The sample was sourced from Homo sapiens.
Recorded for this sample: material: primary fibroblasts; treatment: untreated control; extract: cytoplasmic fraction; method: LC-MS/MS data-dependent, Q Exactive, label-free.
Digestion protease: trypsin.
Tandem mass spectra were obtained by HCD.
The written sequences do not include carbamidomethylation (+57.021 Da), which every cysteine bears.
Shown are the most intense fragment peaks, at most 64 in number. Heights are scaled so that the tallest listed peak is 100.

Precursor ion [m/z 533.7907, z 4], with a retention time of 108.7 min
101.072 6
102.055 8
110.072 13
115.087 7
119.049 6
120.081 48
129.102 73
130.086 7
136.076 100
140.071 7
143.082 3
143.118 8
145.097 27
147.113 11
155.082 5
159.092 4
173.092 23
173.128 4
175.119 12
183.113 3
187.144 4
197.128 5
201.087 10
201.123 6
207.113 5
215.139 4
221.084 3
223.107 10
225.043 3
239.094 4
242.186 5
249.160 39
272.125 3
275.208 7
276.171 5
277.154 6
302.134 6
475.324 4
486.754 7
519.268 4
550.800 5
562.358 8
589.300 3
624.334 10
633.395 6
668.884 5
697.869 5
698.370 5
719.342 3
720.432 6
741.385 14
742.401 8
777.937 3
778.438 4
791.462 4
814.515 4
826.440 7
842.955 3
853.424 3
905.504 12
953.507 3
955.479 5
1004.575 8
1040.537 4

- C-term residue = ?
  Lysine, K.

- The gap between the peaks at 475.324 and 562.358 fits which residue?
  gap=87.034; residue=serine (S); residue mass=87.032

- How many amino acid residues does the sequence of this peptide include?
  It has 20 residues.

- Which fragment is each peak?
  147.113 y1 | 275.208 y2 | 475.324 y4 | 562.358 y5 | 633.395 y6 | 720.432 y7 | 791.462 y8 | 905.504 y9 | 1004.575 y10 | 668.884 y13^2+ | 777.937 y15^2+ | 277.154 b2 | 129.102 y1-H2O | 130.086 y1-NH3 | 697.869 b13-H2O^2+ | 741.385 b14-H2O^2+ | 249.160 a2 | 145.097 int. TA-CO | 155.082 int. TA-H2O | 173.092 int. TA | 173.128 int. SL-CO | 183.113 int. SL-H2O | 187.144 int. LT-CO | 197.128 int. LT-H2O | 201.087 int. AE | 201.123 int. SL | 215.139 int. LT | 242.186 int. LK | 272.125 int. AEA | 276.171 int. FK | 302.134 int. TAE | 102.055 imm. E | 120.081 imm. F | 136.076 imm. Y | 698.370 b13-H2O^2+ 13C | 778.438 y15^2+ 13C

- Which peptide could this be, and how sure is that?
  {"YLTAEAFGFKVNASASSLKK": "very high"}

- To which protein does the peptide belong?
  Fascin (FSCN1, Q16658), residues 23 to 42.

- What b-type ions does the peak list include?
  b2.

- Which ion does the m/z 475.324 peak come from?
  For m/z 475.324, the assignment is y4: the last 4 residues (SLKK), charge 1+.